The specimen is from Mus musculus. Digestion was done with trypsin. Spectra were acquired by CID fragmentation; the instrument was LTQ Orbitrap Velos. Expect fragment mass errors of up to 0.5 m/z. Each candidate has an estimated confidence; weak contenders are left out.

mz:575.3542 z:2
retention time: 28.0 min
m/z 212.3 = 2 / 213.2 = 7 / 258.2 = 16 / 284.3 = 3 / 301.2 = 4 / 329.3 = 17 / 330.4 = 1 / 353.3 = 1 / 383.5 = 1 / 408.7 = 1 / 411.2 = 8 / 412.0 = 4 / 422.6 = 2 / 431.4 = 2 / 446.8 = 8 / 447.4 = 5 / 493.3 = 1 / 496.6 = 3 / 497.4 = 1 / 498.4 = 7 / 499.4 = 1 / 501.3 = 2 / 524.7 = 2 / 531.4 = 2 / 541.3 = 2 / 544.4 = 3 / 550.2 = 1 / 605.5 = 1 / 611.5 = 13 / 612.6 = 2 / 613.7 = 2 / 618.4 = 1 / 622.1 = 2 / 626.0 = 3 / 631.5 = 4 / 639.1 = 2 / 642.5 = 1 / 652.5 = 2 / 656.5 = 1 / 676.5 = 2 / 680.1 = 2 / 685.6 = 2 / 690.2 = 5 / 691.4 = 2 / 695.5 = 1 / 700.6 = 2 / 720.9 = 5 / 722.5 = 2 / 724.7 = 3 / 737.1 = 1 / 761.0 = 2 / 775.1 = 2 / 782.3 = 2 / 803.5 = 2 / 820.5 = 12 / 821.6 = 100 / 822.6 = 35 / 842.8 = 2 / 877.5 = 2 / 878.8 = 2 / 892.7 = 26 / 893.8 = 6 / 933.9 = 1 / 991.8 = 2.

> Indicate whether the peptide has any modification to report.
Modified: yes (a heavy SILAC label on R11).

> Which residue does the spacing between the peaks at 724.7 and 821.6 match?
The residue mass of proline (P) is 97.1, which matches the gap of 96.9.

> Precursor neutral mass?
Neutral mass = 2 × (m/z − 1.00728) = 1148.694 Da.

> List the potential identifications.
TGVAPIIDVVR[Label:13C(6)15N(4)], firm

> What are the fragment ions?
{"258.2": "b3", "284.3": "y2", "329.3": "b4", "411.2": "y7^2", "446.8": "y8^2", "496.6": "y9^2", "498.4": "y4", "499.4": "y4 13C", "611.5": "y5", "612.6": "y5 13C", "652.5": "b7", "724.7": "y6", "821.6": "y7", "822.6": "y7 13C", "892.7": "y8", "893.8": "y8 13C"}

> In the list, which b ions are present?
b3, b4 and b7.

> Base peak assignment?
That's y7 at m/z 821.6, in other words the last 7 residues (PIIDVVR), charge 1+.